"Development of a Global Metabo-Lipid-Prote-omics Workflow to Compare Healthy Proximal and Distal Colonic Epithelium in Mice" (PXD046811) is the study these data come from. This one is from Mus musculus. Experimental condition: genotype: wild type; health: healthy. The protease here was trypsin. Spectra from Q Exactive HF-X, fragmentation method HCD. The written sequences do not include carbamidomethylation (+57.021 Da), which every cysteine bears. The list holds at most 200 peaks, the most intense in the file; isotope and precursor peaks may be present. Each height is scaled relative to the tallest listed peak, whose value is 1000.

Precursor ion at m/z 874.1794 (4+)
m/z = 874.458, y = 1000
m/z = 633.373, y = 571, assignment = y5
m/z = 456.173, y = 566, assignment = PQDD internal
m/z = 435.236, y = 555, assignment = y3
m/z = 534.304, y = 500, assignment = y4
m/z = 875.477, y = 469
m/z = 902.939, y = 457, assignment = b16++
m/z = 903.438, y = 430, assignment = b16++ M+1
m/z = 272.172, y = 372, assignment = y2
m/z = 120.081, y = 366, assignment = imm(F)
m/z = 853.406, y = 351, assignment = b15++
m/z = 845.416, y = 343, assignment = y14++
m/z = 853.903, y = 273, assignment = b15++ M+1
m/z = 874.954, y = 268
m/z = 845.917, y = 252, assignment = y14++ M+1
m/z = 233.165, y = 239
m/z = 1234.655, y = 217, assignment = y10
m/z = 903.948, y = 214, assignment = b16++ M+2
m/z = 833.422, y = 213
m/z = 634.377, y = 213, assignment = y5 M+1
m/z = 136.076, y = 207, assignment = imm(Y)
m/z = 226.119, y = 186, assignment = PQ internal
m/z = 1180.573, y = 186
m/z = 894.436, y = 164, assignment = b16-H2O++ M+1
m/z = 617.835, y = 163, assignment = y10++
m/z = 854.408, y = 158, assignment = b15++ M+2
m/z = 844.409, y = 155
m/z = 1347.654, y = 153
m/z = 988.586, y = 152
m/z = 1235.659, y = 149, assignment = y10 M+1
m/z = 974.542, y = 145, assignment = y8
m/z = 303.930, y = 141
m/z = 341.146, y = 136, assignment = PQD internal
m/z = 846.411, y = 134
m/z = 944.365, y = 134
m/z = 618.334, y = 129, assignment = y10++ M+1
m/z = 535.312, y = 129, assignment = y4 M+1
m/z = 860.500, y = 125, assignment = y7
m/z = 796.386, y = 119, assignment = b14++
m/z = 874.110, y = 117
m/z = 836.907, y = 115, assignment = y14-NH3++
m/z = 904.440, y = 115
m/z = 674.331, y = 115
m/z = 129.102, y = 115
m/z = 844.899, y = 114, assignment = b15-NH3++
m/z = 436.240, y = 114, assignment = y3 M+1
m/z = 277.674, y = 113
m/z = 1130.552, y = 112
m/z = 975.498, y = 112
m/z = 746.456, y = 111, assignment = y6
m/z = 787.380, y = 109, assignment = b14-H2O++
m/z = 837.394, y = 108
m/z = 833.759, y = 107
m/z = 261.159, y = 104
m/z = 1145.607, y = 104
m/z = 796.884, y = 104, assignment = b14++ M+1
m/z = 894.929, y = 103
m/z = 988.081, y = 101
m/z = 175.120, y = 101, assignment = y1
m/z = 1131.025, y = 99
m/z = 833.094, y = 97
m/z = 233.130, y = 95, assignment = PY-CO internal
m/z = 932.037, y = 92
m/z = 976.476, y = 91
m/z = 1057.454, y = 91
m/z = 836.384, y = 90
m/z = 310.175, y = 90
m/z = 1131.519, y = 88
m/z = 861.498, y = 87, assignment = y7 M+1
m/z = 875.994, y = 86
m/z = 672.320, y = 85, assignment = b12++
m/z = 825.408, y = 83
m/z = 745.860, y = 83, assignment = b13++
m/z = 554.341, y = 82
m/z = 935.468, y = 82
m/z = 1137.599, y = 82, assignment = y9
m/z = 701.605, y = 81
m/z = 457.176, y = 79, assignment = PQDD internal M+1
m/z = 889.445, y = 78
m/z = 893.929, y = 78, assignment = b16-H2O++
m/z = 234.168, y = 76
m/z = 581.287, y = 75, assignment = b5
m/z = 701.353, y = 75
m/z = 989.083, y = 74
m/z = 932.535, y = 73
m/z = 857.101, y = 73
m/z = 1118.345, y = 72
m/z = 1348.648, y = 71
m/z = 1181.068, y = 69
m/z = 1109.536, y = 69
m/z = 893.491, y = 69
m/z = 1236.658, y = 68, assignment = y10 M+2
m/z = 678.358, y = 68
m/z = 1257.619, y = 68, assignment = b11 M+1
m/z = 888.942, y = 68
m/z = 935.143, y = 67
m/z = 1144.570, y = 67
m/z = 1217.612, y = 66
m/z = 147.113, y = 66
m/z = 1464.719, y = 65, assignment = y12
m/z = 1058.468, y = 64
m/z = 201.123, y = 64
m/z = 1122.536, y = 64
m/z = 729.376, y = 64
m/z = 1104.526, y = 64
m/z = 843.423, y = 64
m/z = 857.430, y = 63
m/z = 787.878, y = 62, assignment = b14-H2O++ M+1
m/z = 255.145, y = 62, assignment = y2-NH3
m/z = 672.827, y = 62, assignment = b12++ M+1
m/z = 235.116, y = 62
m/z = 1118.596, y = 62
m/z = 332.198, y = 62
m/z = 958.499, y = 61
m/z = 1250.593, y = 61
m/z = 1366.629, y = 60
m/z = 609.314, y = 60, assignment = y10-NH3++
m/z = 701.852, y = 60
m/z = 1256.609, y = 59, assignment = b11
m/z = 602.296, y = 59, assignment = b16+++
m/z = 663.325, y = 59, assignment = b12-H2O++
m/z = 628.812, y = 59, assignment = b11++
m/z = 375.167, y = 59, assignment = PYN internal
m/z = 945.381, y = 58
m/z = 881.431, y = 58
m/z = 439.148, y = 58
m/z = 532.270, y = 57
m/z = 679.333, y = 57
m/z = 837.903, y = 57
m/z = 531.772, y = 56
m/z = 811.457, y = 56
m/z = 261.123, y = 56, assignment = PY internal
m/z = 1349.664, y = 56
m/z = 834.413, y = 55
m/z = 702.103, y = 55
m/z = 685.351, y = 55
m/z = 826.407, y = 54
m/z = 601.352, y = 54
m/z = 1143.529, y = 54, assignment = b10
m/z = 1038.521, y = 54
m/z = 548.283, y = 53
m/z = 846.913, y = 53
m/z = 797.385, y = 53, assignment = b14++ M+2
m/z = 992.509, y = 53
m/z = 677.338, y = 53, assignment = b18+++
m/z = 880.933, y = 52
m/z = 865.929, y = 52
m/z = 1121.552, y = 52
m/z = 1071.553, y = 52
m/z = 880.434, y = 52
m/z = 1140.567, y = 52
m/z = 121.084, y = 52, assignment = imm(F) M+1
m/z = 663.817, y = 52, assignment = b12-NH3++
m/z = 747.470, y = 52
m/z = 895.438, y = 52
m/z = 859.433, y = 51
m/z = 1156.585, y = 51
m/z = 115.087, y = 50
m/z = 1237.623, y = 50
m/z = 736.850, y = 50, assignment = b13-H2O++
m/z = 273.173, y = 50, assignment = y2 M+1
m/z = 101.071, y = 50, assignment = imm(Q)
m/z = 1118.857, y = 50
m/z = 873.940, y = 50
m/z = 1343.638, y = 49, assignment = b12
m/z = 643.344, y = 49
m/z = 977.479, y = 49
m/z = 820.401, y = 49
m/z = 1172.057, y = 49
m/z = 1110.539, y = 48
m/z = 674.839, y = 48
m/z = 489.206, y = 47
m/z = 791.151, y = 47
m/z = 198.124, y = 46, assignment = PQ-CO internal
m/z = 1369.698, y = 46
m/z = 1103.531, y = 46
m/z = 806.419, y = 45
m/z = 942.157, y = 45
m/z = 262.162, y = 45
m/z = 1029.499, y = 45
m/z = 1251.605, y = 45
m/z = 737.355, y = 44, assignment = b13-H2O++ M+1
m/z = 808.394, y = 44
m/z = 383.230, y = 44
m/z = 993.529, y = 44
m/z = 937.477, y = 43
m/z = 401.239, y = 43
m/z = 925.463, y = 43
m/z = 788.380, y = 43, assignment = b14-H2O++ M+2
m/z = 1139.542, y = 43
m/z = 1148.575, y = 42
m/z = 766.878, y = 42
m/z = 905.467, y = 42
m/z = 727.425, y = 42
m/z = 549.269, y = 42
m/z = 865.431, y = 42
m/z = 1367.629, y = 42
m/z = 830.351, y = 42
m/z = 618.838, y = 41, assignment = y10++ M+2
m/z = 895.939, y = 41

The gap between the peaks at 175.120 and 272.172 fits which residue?
Spacing 97.052 -> proline (P), residue mass 97.053.

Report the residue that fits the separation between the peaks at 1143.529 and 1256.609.
Subtraction gives 113.080, which matches the residue mass of leucine or isoleucine (L/I) (113.084).

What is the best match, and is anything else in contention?
LGCHLKDFGDLSFTNVPQDDPYNNLVVYPR (firm)
Looks chimeric with: ISLSPEYVYSVSTFR [z=2] - b2 (201.123), b4 (401.239), y7 (859.433), y8 (958.499), y11 (1347.654)